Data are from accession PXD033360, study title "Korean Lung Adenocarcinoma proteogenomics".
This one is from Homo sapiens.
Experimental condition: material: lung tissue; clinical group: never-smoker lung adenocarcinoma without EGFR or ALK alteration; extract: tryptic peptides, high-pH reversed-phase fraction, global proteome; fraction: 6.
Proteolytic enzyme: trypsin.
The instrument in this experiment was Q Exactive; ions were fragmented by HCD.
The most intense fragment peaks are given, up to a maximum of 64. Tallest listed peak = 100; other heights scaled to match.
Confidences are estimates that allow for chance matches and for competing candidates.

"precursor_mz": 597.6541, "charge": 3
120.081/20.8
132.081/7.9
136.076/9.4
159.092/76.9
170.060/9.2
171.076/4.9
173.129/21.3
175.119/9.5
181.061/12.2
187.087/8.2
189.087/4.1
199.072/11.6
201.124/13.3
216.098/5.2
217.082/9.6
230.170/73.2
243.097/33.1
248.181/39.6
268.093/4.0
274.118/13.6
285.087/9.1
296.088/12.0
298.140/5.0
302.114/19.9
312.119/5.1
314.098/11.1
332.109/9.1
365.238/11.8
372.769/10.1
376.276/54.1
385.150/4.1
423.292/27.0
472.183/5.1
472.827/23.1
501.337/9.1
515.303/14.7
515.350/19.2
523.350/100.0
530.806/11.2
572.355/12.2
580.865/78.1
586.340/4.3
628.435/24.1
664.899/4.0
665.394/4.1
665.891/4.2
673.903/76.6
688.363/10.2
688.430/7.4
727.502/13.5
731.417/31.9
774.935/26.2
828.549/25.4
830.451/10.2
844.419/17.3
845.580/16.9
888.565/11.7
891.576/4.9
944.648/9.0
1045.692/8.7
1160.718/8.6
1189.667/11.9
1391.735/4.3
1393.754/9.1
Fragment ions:
immonium W	159.092
internal TV-CO	173.129
internal ES-CO	189.087
internal ES-H2O	199.072
internal TV	201.124
internal ES	217.082
cleaved tag	230.170
b2	243.097
internal DW-CO	274.118
internal DW	302.114
b3-H2O	312.119
internal ESD-H2O	314.098
internal ESD	332.109
y4++	372.769
y1	376.276
y5++	423.292
y6++	472.827
y2-NH3	515.350
y7++	523.350
y8-NH3++	572.355
y8++	580.865
y3-NH3	628.435
y9-H2O++	664.899
y9-NH3++	665.394
y9-NH3++ isotope	665.891
y9++	673.903
y4-NH3	727.502
y10++	731.417
y11++	774.935
y5-NH3	828.549
y12-H2O++	830.451
y5	845.580
y6	944.648
y7	1045.692
y8	1160.718
Best hit: (ac)-AESDWDTVTVLRK(tmt)
Estimated confidence: confident
Formula: C76[13C]4H128N19[15N]O26 | Precursor error: -0.5 ppm | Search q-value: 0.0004 | Neutral mass: 1789.940 Da | Stretches of unproven order: A1-E2, V10-R12